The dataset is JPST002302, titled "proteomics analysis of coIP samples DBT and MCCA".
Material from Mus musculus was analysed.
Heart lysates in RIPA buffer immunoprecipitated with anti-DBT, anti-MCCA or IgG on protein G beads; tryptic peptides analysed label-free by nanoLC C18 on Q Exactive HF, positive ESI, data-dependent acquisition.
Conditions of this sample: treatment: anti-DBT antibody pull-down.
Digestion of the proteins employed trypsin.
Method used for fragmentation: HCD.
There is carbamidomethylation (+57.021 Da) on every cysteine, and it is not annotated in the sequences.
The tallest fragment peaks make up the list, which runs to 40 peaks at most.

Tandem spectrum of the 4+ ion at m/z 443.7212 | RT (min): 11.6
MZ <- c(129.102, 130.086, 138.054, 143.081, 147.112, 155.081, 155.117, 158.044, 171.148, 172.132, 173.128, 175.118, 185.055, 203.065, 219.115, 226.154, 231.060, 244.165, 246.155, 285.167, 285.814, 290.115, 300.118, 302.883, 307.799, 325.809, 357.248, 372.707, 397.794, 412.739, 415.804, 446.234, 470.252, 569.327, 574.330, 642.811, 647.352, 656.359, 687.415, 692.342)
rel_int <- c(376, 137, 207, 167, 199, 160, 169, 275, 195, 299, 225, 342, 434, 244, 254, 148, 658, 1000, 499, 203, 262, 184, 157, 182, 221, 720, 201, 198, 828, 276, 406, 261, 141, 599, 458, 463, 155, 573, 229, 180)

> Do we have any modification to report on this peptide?
Reportable modification: yes; oxidation on M3.

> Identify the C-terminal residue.
Arginine, written R.

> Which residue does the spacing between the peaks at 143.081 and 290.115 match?
Gap of 147.034 observed, consistent with residue mass 147.035 for methionine (M) with oxidation.

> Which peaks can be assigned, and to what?
143.081 is b2, 175.118 is y1, 246.155 is y2, 290.115 is b3, 412.739 is y7++, 446.234 is y4, 470.252 is y8++, 574.330 is y5, 642.811 is y11++, 687.415 is y6, 692.342 is y12++

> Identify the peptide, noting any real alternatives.
1. AAM[Oxidation]VVSEEDHLKAEAR | 99%